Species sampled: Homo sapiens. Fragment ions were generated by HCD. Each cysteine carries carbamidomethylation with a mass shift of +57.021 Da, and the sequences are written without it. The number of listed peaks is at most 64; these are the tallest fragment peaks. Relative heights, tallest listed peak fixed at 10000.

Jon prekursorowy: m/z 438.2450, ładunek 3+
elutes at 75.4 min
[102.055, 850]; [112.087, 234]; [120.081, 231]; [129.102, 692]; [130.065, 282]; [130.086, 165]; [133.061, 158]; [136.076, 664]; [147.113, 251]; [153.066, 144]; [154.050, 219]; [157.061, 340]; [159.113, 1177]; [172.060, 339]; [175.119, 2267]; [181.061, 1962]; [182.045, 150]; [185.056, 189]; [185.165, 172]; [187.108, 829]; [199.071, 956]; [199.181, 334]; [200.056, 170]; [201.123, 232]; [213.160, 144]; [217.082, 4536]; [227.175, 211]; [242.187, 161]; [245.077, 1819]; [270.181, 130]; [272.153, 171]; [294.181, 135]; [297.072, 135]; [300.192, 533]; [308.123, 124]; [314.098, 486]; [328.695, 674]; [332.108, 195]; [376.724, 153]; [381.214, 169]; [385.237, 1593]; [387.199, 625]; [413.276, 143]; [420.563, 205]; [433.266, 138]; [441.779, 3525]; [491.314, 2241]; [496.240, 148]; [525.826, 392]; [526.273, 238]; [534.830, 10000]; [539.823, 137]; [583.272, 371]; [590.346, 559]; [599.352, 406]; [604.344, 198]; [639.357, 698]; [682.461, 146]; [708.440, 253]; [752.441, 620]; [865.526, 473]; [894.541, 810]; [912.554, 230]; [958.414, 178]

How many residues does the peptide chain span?
The peptide is 11 residues long.

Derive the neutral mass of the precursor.
(m/z − 1.00728) × 3 = 1311.713 Da.

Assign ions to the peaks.
102.055 (immonium E); 112.087 (immonium R-NH3); 159.113 (int(SV-CO)); 175.119 (y1); 185.165 (int(VL-CO)); 187.108 (int(SV)); 199.181 (int(LL-CO)); 213.160 (int(VL)); 217.082 (a2); 227.175 (int(LL)); 245.077 (b2); 272.153 (y4++); 300.192 (int(SVL)); 314.098 (b3-H2O); 328.695 (y5++); 332.108 (b3); 376.724 (y6-NH3++); 385.237 (y6++); 387.199 (y3); 413.276 (int(SVLL)); 433.266 (y7-NH3++); 441.779 (y7++); 491.314 (y8++); 525.826 (y9-H2O++); 526.273 (y4-NH3); 534.830 (y9++); 590.346 (y10-H2O++); 599.352 (y10++); 639.357 (y5-NH3); 752.441 (y6-NH3); 865.526 (y7-NH3)

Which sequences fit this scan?
DESVLLLRPDR - 99%